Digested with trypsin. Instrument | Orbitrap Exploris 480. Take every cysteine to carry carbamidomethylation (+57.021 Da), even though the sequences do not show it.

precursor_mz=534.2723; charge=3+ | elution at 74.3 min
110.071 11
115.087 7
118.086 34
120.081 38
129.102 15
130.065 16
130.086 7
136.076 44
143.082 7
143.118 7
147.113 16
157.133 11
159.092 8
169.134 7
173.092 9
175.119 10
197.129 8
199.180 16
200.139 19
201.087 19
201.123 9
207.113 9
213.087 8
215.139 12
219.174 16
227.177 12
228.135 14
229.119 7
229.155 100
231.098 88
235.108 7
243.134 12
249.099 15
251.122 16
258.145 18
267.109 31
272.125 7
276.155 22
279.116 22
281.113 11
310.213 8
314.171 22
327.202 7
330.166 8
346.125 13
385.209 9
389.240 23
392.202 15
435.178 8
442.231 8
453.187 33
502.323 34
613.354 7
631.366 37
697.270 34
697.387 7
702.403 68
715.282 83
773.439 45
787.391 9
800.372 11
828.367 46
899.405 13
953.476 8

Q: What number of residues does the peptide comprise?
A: Its length is 13 residues.

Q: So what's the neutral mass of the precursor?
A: 1599.795 Da [(m/z − 1.00728) × 3].

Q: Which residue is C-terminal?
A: Lysine, i.e. K.

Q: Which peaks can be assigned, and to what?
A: 147.113 (y1 +K), 276.155 (y2 +E), 389.240 (y3 +L), 502.323 (y4 +L), 631.366 (y5 +E), 702.403 (y6 +A), 773.439 (y7 +A), 267.109 (b2 +EH), 453.187 (b3 +W), 715.282 (b5 +FD), 828.367 (b6 +L), 899.405 (b7 +A), 129.102 (y1-H2O), 130.086 (y1-NH3), 258.145 (y2-H2O), 613.354 (y5-H2O), 249.099 (b2-H2O), 435.178 (b3-H2O), 697.270 (b5-H2O), 800.372 (a6), 115.087 (AA-CO internal), 143.082 (AA internal), 173.092 (AE-CO internal), 199.180 (LL-CO internal), 201.087 (AE internal), 201.123 (DL-CO internal), 215.139 (EL-CO internal), 227.177 (LL internal), 229.119 (DL internal), 243.134 (EL internal), 272.125 (AAE internal), 314.171 (AEL internal), 385.209 (LAAE internal), 110.071 (imm. H), 120.081 (imm. F), 159.092 (imm. W)

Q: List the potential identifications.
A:
- EHWFDLAAELLEK: near certain

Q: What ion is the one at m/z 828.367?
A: The peak at m/z 828.367 is the ion b6, which here means the first 6 residues (EHWFDL), charge 1+.